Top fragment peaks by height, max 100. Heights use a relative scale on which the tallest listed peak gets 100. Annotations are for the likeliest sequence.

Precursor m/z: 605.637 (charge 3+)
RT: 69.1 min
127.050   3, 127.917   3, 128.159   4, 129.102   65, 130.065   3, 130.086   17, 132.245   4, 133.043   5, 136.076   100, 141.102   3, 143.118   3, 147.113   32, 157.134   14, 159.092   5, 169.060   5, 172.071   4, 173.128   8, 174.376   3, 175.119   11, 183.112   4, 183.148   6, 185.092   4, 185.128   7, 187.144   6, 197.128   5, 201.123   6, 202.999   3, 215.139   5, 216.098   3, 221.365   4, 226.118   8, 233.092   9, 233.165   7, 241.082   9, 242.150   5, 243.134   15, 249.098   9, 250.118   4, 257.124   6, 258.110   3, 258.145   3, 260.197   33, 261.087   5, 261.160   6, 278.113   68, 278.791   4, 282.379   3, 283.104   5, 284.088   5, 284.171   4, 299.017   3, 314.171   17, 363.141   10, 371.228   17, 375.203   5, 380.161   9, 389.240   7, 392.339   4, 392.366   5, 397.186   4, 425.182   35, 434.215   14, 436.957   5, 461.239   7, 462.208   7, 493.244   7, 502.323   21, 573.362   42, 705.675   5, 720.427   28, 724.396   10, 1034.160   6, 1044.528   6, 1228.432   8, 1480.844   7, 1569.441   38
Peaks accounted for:
| m/z | ion |
|---|---|
| 147.113 | y1 |
| 260.197 | y2 |
| 389.240 | y3 |
| 502.323 | y4 |
| 573.362 | y5 |
| 720.427 | y6 |
| 278.113 | b2 |
| 425.182 | b3 |
| 129.102 | y1-H2O |
| 130.086 | y1-NH3 |
| 371.228 | y3-H2O |
| 261.087 | b2-NH3 |
| 250.118 | a2 |
| 397.186 | a3 |
| 157.134 | int AL-CO |
| 172.071 | int GN |
| 185.128 | int AL |
| 215.139 | int LE-CO |
| 233.165 | int FL-CO |
| 242.150 | int LQ |
| 243.134 | int LE |
| 258.110 | int QE |
| 261.160 | int FL |
| 314.171 | int ALE |
| 375.203 | int NFL |
| 461.239 | int EFAL |
| 136.076 | imm Y |
Possible peptides: {"YNFLQEGNEFALEIK": "secure, 99%"}
Molecular formula: C84H123N19O26 | Backbone bonds with an ion: 8 of 14 | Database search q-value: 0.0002 | Observed mass: 1813.889 Da

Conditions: Source organism: Schistosoma mansoni. Protein cleavage by trypsin.